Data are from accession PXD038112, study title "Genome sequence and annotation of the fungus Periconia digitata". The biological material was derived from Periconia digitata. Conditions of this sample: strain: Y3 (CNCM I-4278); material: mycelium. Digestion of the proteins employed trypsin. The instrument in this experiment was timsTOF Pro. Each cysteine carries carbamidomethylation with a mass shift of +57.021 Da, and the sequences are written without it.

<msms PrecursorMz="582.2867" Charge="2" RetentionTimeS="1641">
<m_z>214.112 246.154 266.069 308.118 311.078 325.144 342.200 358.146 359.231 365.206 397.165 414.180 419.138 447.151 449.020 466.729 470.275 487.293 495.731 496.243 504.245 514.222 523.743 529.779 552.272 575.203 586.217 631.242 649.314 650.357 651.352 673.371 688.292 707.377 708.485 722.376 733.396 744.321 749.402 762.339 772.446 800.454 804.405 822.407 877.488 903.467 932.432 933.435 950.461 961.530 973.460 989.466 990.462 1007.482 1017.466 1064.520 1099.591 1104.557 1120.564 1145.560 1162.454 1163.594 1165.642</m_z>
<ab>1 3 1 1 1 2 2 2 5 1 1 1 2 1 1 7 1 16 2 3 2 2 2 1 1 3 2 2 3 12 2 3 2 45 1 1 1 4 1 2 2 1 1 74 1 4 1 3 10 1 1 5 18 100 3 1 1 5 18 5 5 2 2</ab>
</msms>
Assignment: [+43.0058]-IGQDGYQIAR
Probability correct: 85%
Other candidates: something else (15%)
Formula: C49H78N16O17 | Calculated monoisotopic mass: 1162.5731 Da | Precursor mass error: -12.2 ppm | Explained intensity: 73% | Backbone bonds with an ion: 8 of 9 | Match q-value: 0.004 | Protein match: CAP20-like protein (PDIGIT_LOCUS8501, A0A9W4XNX9) | Species: Periconia digitata | Neutral mass: 1162.559 Da | Order not shown by the fragments: Q7-I8
Labelled peaks: 246.154 y2 | 325.144 b3-17 | 466.729 y8-18^2 | 487.293 y4 | 495.731 y9-17^2 | 504.245 y9^2 | 514.222 b5 | 650.357 y5 | 707.377 y6 | 822.407 y7 | 933.435 y8-17 | 950.461 y8 | 989.466 b9 | 990.462 y9-17 | 1007.482 y9